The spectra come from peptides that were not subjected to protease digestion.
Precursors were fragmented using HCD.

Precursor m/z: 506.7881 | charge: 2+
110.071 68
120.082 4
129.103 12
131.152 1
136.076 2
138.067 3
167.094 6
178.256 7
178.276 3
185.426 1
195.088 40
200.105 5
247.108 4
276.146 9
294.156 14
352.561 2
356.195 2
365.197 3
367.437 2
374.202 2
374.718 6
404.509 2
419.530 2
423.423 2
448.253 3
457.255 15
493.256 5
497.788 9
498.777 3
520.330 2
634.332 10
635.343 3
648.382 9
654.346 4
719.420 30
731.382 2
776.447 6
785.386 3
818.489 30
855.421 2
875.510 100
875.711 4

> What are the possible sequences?
HGVAQVRFV
Confidence: almost certain
Next best: nothing close

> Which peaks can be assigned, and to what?
y_4+ at 520.330, y_5+ at 648.382, y_6+ at 719.420, y_7+ at 818.489, y_8+ at 875.510, b_2+ at 195.088, b_3+ at 294.156, b_4+ at 365.197, b_5+ at 493.256, b_7++ at 374.718, b_8++ at 448.253, b_3-H2O+ at 276.146, a_2+ at 167.094, precursor-H2O++ at 497.788, int. AQ at 200.105, int. GVAQ at 356.195, Imm-H at 110.071, Imm-F at 120.082

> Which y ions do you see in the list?
y4, y5, y6, y7 and y8.

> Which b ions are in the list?
b2, b3, b4, b5, b7 and b8.

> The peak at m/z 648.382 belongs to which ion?
The annotation at m/z 648.382 is y_5+, which stands for the last 5 residues (QVRFV), charge 1+.

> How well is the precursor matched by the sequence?
The m/z calculates to 506.7880, so the error is +0.2 ppm.